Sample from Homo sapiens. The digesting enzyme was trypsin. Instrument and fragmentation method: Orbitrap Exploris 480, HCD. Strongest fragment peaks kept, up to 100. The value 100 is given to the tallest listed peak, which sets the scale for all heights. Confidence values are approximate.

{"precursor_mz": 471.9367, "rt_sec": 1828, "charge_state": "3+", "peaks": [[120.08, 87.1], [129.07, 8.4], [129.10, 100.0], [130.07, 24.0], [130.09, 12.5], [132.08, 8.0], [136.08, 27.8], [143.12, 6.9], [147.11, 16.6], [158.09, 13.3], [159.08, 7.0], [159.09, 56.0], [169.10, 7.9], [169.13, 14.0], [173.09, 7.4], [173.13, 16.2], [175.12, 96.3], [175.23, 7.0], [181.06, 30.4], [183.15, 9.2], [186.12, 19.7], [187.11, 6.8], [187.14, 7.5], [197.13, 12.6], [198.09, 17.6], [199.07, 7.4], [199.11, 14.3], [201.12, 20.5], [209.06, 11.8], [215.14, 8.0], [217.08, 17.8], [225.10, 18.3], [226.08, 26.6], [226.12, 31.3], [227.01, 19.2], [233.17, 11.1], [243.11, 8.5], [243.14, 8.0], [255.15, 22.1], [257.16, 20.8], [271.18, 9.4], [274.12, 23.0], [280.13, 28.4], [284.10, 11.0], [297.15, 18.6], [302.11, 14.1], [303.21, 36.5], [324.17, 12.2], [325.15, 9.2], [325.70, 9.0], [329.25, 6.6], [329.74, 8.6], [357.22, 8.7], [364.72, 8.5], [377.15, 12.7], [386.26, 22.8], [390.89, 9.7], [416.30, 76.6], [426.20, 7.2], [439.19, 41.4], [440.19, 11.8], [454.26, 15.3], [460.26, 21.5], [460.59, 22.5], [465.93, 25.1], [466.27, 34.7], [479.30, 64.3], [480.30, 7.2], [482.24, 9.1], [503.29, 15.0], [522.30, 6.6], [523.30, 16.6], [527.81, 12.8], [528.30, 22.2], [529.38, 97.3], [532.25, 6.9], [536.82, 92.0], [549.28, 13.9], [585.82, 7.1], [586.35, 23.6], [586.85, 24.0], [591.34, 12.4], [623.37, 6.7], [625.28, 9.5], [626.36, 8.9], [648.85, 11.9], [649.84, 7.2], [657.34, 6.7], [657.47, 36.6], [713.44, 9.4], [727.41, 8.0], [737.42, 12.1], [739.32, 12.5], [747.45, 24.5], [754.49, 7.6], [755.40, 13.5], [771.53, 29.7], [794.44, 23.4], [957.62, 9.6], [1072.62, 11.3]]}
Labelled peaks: y1 175.12, y2 303.21, y3 416.30, y4 529.38, y5 657.47, y5^2 329.25, y6 771.53, y6^2 386.26, y7^2 479.30, y8 1072.62, y8^2 536.82, y9^2 586.35, b2 243.11, y1-NH3 158.09, y6-NH3 754.49, y8-H2O^2 527.81, y8-NH3^2 528.30, b2-H2O 225.10, b2-NH3 226.08, b3-H2O 324.17, b3-NH3 325.15, b4-H2O 439.19, b5-H2O 625.28, b6-H2O 739.32, precursor-H2O^3 465.93, precursor-NH3^3 466.27, NK internal 243.14, DW-CO internal 274.12, DW internal 302.11, immonium W 159.09, y9^2+i 586.85
Peptide call: QNVDWNKLIKR
Confidence: 99%
PTMs: none
Elemental formula: C63H104N20O17
Intensity explained: 47%
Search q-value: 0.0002
Source protein: Histone acetyltransferase KAT6A (KAT6A, Q92794)
Location: 95-105
Species: Homo sapiens